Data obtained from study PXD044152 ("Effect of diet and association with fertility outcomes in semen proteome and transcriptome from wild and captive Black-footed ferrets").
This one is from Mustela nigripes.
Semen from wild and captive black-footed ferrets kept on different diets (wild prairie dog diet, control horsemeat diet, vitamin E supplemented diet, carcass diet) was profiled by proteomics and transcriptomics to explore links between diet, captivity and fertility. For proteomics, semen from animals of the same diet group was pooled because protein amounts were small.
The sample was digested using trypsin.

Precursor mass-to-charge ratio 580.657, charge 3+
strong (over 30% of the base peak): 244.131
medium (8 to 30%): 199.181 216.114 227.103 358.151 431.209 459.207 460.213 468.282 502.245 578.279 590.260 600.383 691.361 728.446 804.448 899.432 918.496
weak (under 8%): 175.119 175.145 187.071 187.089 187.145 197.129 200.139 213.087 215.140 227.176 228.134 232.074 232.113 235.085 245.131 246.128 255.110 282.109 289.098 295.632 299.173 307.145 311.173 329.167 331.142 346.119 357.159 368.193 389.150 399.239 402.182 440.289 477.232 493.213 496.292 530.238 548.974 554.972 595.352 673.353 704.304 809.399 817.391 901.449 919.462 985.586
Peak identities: [(175.119, "y(1)"), (600.383, "y(5)"), (728.446, "y(6)"), (985.586, "y(9)"), (399.239, "b(3)"), (496.292, "b(4)"), (595.352, "b(5)"), (899.432, "b(8)")]
Hits:
1. RIEPVC[Carbamidomethyl]SGLQAQILR 0.90
PTMs: carbamidomethylation on C6; Calculated monoisotopic mass: 1738.9512 Da; Share of listed intensity explained: 11%; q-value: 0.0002